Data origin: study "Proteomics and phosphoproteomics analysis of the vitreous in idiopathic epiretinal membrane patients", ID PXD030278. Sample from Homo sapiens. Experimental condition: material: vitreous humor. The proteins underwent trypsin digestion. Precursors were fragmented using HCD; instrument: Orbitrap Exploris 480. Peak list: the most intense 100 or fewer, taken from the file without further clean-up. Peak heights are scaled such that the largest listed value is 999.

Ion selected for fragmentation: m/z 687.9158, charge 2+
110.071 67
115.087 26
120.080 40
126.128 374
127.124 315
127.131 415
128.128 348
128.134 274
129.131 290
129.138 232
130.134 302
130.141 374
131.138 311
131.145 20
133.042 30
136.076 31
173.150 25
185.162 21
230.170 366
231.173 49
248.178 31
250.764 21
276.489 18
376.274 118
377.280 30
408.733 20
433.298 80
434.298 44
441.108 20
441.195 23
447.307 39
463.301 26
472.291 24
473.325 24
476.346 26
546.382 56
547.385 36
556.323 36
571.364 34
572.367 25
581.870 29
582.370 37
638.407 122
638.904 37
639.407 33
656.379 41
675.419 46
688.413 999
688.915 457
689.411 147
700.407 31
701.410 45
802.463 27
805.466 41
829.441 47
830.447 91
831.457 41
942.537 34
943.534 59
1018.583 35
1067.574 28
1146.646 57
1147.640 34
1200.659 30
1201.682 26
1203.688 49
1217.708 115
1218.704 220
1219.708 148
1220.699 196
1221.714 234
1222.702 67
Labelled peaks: 376.274 [y(1)], 433.298 [y(2)], 546.382 [y(3)], 675.419 [y(4)], 571.364 [b(2)], 700.407 [b(3)], 829.441 [b(4)], 942.537 [b(5)], 230.170 [cleaved tag], 126.128 [reporter], 127.124 [reporter], 127.131 [reporter], 128.128 [reporter], 128.134 [reporter], 129.131 [reporter], 129.138 [reporter], 130.134 [reporter], 130.141 [reporter], 131.138 [reporter], 131.145 [reporter], 231.173 [cleaved tag isotope], 377.280 [y(1) isotope], 434.298 [y(2) isotope], 547.385 [y(3) isotope], 572.367 [b(2) isotope]
Putative peptide: (tmt)-LK(succ)EEIGK(tmt)
Estimated confidence: 90%
Mods: a TMT 6/10/11-plex tag on the N-terminus, succinylation on K2 and a TMT 6/10/11-plex tag on K7 | Chemical formula: C56[13C]8H109N11[15N]2O19 | Monoisotopic mass: 1373.8172 Da | Precursor mass error: -0.1 ppm | Bonds covered: 5 of 6 | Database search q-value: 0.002 | Order not shown by the fragments: L1-K2